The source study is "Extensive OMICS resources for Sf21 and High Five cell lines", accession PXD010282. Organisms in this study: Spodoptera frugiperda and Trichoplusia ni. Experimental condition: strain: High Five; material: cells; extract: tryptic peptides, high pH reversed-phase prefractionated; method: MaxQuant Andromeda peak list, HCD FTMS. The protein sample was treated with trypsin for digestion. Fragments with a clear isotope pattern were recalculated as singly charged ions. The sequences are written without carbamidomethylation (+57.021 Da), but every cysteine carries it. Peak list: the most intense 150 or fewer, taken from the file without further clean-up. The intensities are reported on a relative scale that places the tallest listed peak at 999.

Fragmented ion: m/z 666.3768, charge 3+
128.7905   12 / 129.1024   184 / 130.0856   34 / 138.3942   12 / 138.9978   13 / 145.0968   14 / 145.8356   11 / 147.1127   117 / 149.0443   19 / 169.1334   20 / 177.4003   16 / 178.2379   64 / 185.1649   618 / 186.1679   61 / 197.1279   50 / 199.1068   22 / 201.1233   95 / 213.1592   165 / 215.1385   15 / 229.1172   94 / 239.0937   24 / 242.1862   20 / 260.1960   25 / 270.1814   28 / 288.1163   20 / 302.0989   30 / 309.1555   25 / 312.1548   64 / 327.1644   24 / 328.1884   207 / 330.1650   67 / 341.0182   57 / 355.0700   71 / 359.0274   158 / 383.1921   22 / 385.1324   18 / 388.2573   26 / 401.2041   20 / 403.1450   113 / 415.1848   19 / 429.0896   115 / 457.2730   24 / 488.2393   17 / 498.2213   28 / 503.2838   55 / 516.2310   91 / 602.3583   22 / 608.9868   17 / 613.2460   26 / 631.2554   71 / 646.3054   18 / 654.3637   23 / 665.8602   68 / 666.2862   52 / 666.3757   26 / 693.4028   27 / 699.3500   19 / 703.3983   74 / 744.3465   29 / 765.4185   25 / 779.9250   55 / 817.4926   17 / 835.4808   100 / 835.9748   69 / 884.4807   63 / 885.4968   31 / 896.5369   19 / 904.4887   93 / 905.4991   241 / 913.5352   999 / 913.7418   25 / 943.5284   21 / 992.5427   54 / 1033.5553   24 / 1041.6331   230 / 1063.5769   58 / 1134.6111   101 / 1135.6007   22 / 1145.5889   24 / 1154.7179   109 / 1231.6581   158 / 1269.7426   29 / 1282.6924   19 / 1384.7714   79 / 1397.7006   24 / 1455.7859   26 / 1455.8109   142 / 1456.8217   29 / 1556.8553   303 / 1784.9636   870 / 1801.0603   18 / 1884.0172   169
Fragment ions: y1 (147.1127), y2 (260.1960), y3 (388.2573), y4 (503.2838), y5 (602.3583), y6 (703.3983), y8 (913.5352), y8 2+ (457.2730), y9 (1041.6331), y10 (1154.7179), y11 (1269.7426), y12 (1384.7714), y13 (1455.8109), y14 (1556.8553), y15 2+ (835.4808), y16 (1784.9636), y17 (1884.0172), b2 (213.1592), b3 (328.1884), y1-H2O (129.1024), y1-NH3 (130.0856), y2-H2O (242.1862), y16-NH3 2+ (884.4807), a2 (185.1649), p 3+ (666.3757), internal LT-H2O (197.1279), internal TV (201.1233), internal LT (215.1385), internal DL (229.1172), internal ADD (302.0989), internal DLT-H2O (312.1548), internal DLT (330.1650), internal DLTA (401.2041), internal TADD (403.1450), internal ADDL (415.1848), a2 M+1 (186.1679), y15 2+ M+1 (835.9748), y13 M+1 (1456.8217)
Likeliest peptide: LVDLTADDLKPLTVN[Deamidated]QIK
Reliability: 98%
PTMs: deamidation on N15
Formula: C89H153N21O30
Intensity explained: 70%
Bonds covered: 16 of 17
Residues whose order the peaks leave open: P11-L12